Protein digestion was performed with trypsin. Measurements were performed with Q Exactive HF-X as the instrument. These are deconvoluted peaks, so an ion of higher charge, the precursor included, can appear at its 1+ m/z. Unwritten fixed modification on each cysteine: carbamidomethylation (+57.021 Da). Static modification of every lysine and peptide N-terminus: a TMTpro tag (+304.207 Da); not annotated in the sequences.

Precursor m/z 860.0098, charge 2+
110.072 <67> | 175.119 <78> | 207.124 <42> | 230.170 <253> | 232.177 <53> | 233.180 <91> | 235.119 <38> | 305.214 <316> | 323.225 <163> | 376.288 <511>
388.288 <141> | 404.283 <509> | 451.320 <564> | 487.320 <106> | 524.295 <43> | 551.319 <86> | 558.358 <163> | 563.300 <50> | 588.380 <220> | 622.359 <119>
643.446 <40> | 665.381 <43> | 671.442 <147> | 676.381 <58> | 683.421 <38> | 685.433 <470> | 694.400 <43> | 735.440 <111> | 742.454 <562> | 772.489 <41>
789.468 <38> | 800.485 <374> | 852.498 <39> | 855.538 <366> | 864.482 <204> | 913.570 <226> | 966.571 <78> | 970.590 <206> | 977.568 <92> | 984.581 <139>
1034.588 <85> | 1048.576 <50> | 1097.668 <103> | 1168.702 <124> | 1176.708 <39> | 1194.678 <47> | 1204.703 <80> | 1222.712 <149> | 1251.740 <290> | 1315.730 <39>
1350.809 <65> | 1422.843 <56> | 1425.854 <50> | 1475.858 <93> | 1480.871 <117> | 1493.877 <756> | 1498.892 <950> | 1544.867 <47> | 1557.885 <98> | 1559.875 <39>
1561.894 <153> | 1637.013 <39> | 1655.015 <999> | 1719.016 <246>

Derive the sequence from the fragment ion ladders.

Precursor m/z = 860.0098, charge = 2+, neutral mass = 1718.005 Da.

y series, read from the C-terminus, beginning at water plus a proton (19.018):
y1 451.320: +432.302 = K(+304.21)
y2 588.380: +137.060 = H
y3 685.433: +97.053 = P
y4 742.454: +57.021 = G
y5 855.538: +113.084 = L/I
y6 984.581: +129.043 = E
y7 1097.668: +113.087 = L/I
y8 1168.702: +71.034 = A
y9 1315.730: +147.028 = M(+15.99)
MH+ exceeds the last y ion by 403.28, corresponding to V with the terminal +304.21

Beginning at a proton (1.007), read the b ions from the N-terminus:
b1 404.283: +403.276 = V with the terminal +304.21
b2 551.319: +147.036 = M(+15.99)
b3 622.359: +71.040 = A
b4 735.440: +113.081 = L/I
b5 864.482: +129.042 = E
b6 977.568: +113.086 = L/I
b7 1034.588: +57.020 = G
Subtract the last b ion from the whole peptide (MH+, less water): 666.41 = a gap, left open

The sequence assigned to this spectrum is VM[Oxidation]ALELGPHK, and its computed mass is 1718.005 Da. The steps do not tell L from I, so the letters chosen there are not shown by the ladders.

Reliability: almost certain, 99%
Annotated peaks:
110.072,imm. H
305.214,intact tag
376.288,a1
404.283,b1
451.320,y1
487.320,b2-CH4SO
551.319,b2
558.358,b3-CH4SO
588.380,y2
622.359,b3
671.442,b4-CH4SO
685.433,y3
735.440,b4
742.454,y4
800.485,b5-CH4SO
855.538,y5
864.482,b5
913.570,b6-CH4SO
966.571,y6-H2O
970.590,b7-CH4SO
977.568,b6
984.581,y6
1034.588,b7
1097.668,y7
1168.702,y8
1204.703,b9-CH4SO
1251.740,y9-CH4SO
1315.730,y9
1719.016,precursor